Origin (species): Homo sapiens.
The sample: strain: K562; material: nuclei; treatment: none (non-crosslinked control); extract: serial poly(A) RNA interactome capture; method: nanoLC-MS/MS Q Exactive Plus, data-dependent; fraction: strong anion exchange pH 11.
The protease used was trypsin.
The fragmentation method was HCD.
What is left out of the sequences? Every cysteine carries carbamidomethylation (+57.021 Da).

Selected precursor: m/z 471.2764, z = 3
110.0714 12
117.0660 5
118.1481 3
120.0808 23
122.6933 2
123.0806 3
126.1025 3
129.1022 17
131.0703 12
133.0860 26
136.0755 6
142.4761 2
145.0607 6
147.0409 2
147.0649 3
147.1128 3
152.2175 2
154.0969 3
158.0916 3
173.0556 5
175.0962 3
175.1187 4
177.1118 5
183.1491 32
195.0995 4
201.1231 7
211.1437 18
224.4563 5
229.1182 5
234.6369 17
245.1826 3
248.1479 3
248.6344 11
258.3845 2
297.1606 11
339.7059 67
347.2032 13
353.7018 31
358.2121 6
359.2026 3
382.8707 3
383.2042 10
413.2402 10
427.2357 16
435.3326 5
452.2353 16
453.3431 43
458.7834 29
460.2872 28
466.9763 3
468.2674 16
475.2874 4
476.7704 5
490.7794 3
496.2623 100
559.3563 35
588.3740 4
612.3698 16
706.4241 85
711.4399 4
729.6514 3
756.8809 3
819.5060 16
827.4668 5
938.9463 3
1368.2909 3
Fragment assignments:
| m/z | ion |
|---|---|
| 110.0714 | immonium H |
| 120.0808 | immonium F |
| 158.0916 | y1-17 |
| 175.1187 | y1 |
| 183.1491 | int PL-28 |
| 211.1437 | int PL |
| 248.6344 | b4^2+ |
| 297.1606 | b5^2+ |
| 347.2032 | y3 |
| 353.7018 | b6^2+ |
| 358.2121 | int PLF |
| 359.2026 | b3 |
| 427.2357 | b7^2+ |
| 458.7834 | y8^2+ |
| 460.2872 | y4 |
| 468.2674 | a4 |
| 476.7704 | b8^2+ |
| 496.2623 | b4 |
| 559.3563 | y5 |
| 706.4241 | y6 |
| 819.5060 | y7 |
Rank 1: RTTHPLFVIATR (prob. 0.99)
PTMs: none
Molecular formula: C64H106N20O16
Theoretical neutral mass: 1410.8096 Da
Bonds covered: 8 of 11
Protein match: 5,6-dihydroxyindole-2-carboxylic acid oxidase (TYRP1, P17643)
Position in protein: 153-164
Neutral mass: 1410.807 Da
Order not fixed by the main ion series: R1-T3, A10-T11